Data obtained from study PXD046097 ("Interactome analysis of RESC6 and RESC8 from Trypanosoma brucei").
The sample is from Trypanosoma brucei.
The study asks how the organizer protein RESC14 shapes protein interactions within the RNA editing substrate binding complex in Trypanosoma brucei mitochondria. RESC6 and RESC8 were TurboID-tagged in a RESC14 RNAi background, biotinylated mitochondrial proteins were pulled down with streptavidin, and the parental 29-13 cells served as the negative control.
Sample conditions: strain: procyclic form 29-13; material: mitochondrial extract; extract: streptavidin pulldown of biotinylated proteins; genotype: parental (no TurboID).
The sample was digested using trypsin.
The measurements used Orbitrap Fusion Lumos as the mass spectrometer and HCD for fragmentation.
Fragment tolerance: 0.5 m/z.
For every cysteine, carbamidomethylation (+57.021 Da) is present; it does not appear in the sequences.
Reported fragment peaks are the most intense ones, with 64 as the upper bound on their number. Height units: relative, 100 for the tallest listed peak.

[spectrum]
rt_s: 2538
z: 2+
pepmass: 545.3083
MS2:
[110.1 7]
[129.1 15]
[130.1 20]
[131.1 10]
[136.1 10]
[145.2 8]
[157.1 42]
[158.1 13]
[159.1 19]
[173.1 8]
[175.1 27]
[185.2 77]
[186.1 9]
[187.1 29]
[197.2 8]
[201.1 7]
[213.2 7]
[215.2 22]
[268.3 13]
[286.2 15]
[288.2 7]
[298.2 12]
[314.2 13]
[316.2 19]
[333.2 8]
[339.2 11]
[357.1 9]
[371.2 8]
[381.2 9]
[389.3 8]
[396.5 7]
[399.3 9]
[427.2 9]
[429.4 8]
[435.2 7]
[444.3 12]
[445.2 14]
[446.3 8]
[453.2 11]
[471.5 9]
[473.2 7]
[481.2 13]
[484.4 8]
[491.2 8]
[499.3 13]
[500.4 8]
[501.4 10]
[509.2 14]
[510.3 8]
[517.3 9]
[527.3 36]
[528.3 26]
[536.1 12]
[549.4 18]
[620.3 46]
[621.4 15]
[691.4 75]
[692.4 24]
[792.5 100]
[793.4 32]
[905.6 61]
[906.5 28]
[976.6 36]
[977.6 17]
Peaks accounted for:
| m/z | ion |
|---|---|
| 175.1 | y1 |
| 288.2 | y2 |
| 389.3 | y3 |
| 549.4 | y4 |
| 620.3 | y5 |
| 691.4 | y6 |
| 792.5 | y7 |
| 905.6 | y8 |
| 976.6 | y9 |
| 185.2 | b2 |
| 298.2 | b3 |
| 399.3 | b4 |
| 381.2 | b4-H2O |
| 157.1 | a2 |
| 621.4 | y5 13C |
| 692.4 | y6 13C |
| 793.4 | y7 13C |
| 906.5 | y8 13C |
| 977.6 | y9 13C |
Rank 1: IALTAACTLR (prob. 99%)
PTMs: only the fixed ones | Calculated mass: 1088.6012 Da | Precursor error: +0.8 ppm | Share of listed intensity explained: 54% | Bonds covered: 9 of 9 | Cleavage: one end was not made by the enzyme | Order not fixed by the main ion series: none